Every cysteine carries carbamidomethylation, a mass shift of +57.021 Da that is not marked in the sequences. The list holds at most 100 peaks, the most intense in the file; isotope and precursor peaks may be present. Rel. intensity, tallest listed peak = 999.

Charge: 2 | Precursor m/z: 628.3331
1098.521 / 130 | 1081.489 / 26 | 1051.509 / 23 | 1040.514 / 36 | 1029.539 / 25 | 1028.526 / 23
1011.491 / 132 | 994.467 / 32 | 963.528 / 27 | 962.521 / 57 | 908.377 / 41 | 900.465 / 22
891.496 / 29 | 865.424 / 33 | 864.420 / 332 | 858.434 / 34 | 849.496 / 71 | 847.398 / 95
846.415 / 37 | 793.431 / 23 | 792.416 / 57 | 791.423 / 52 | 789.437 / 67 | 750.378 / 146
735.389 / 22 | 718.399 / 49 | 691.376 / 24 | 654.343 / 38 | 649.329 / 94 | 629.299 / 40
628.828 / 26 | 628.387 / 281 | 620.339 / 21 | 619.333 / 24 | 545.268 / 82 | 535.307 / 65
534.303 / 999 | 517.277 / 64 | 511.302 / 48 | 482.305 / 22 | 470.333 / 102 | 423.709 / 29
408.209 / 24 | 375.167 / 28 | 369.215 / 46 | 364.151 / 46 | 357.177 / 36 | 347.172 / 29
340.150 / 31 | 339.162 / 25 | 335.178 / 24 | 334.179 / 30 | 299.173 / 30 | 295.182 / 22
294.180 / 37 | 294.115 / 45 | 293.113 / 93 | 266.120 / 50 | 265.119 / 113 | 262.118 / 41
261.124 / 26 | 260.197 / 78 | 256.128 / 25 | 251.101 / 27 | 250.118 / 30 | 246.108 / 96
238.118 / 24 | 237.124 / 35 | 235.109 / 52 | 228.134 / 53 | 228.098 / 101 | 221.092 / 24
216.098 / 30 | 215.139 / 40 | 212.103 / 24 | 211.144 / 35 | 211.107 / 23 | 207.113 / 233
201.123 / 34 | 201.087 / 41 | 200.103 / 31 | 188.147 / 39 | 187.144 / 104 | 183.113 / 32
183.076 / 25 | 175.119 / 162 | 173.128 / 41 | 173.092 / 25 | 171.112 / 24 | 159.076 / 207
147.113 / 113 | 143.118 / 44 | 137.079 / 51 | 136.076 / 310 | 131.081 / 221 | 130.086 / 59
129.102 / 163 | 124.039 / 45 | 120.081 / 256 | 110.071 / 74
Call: AVGAVVVDPASDR (confidence 0.90)
Mods: none | Molecular formula: C53H90N16O19 | Monoisotopic mass: 1254.6568 Da | Share of listed intensity explained: 6% | Taxon: Mus musculus | Neutral mass: 1254.652 Da | Residues whose order the peaks leave open: A1-V2, V6-D8, P9-D12
Ion assignments: 175.119 y1; 545.268 y5; 228.134 b3; 143.118 a2; 858.434 y8; 299.173 b4; 171.112 b2; 619.333 p-H2O++; 1028.526 y10
Likely co-fragmented peptide: SASFNTDPYVR, charge 2, m/z 628.80; its peaks: 159.076 b2; 246.108 b3; 534.303 y4; 649.329 y5; 750.378 y6; 864.420 y7; 1011.491 y8; 1098.521 y9

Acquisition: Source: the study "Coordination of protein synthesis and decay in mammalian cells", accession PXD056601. The sample was taken from Mus musculus. The enzyme used for digestion was trypsin. Fragmentation: HCD; instrument: Orbitrap Exploris 480.